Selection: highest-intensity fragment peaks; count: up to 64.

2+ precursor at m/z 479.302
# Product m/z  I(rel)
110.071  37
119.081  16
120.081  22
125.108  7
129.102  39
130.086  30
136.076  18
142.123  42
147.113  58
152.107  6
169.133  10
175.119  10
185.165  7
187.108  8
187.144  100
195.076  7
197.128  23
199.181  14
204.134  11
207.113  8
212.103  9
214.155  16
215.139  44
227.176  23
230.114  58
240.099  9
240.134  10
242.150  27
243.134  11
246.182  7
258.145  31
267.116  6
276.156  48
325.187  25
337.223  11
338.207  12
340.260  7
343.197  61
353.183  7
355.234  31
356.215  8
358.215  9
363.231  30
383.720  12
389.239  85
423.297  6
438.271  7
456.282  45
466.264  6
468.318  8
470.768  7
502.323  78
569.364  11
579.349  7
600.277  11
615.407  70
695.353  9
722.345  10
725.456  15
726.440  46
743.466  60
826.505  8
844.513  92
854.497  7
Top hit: ITQIIIEK (very high)
Share of listed intensity explained: 77% | Backbone bonds with an ion: 7 of 7 | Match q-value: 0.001 | Source protein: UDP-N-acetylglucosamine 2-epimerase (non-hydrolyzing) (GQ588_14350, A0A857DL98) | Measured neutral mass: 956.589 Da
Assignments: {"y(1)-H2O": 129.10, "y(1)-NH3": 130.09, "y(1)": 147.11, "a(2)": 187.14, "b(2)-H2O": 197.13, "int. II-CO": 199.18, "int. TQ-H2O": 212.10, "int. QI-CO": 214.16, "b(2)": 215.14, "int. II": 227.18, "int. TQ": 230.11, "int. QI": 242.15, "int. IE": 243.13, "y(2)-H2O": 258.15, "y(2)": 276.16, "b(3)-H2O": 325.19, "int. III": 340.26, "b(3)": 343.20, "int. QII": 355.23, "y(6)-H2O++": 363.23, "y(3)": 389.24, "b(4)-H2O": 438.27, "b(4)": 456.28, "int. QIII": 468.32, "y(4)": 502.32, "b(5)": 569.36, "y(5)": 615.41, "y(6)-H2O": 725.46, "y(6)-NH3": 726.44, "y(6)": 743.47, "y(7)-H2O": 826.51, "y(7)": 844.51}

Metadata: organism=Dehalobacter restrictus. Digestion was done with trypsin. Recorded with HCD fragmentation (instrument: Orbitrap Exploris 480).